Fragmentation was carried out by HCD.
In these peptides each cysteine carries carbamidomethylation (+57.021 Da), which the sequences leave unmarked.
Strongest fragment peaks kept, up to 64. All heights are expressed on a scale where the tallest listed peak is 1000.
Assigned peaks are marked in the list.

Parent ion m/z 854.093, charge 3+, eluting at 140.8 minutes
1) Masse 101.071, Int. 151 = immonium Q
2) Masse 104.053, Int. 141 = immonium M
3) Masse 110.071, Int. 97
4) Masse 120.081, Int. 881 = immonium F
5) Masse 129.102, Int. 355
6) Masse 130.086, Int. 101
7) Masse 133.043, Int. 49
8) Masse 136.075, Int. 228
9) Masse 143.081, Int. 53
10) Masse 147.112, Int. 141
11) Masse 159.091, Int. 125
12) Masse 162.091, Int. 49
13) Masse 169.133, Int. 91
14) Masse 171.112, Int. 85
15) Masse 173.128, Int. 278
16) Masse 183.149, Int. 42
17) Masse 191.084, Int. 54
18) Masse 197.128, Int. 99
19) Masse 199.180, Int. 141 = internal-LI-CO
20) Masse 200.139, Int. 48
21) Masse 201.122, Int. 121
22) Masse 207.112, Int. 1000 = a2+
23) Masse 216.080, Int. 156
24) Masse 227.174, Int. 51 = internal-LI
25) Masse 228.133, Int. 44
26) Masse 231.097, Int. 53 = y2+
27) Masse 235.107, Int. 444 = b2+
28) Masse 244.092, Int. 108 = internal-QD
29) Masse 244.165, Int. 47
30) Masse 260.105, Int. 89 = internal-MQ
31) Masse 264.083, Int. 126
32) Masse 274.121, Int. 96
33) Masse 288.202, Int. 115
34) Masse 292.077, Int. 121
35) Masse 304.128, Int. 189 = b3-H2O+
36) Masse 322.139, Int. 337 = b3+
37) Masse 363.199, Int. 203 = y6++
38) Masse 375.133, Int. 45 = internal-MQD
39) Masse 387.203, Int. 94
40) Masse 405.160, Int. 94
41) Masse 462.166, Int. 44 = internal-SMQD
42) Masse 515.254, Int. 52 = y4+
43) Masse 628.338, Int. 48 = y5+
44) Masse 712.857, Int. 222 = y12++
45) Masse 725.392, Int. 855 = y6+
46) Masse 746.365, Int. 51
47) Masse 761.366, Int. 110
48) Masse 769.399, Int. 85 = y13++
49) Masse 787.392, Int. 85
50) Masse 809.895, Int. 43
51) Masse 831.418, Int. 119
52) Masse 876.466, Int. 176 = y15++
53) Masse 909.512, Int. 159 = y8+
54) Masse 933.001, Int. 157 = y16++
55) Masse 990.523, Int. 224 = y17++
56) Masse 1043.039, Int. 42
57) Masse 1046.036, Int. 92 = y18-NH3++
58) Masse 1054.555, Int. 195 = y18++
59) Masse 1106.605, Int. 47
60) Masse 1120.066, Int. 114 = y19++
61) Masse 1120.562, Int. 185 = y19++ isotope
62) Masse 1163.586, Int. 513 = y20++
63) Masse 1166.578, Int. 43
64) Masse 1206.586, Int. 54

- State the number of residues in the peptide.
  Length: 22 residues.

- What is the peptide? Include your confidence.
  - SFSMQDLTLIRDEDALPLQRPD 99%

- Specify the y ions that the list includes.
  y2, y4, y5, y6, y8, y12, y13, y15, y16, y17, y18, y19 and y20.

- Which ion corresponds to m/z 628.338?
  At m/z 628.338 the ion is y5+, which denotes the last 5 residues (LQRPD), charge 1+.